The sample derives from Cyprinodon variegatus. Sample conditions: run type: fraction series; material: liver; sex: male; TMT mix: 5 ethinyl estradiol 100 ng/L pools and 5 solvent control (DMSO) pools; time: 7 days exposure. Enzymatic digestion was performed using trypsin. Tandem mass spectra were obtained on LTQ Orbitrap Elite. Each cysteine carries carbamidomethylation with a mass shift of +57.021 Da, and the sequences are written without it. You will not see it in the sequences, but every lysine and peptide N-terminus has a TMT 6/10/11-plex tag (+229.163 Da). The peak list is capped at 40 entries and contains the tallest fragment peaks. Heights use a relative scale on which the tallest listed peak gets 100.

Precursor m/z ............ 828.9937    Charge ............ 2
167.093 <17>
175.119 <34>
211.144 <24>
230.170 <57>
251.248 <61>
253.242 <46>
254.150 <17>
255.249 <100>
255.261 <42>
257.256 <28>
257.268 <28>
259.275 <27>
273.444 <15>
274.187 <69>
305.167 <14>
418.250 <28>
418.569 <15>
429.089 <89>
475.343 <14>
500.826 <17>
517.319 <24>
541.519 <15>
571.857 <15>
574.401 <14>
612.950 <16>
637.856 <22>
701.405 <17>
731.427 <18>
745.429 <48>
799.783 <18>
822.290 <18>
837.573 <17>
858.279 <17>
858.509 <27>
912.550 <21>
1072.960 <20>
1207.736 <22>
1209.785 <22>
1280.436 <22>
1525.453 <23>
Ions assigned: y1 = 175.119, y2 = 274.187, y8 = 912.550, b2 = 418.250, b3 = 517.319, b5 = 745.429, b6 = 858.509, tag ion = 230.170
Call: STVLDLPLVTDVR (0.99)
Calculated monoisotopic mass: 1655.9661 Da
Explained intensity: 27%
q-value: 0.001
Protein match: Non-muscle caldesmon-like (A0A3Q2DRJ0)
Species: Cyprinodon variegatus
Neutral mass: 1655.973 Da
Order not shown by the fragments: S1-T2, L4-D5, P7-D11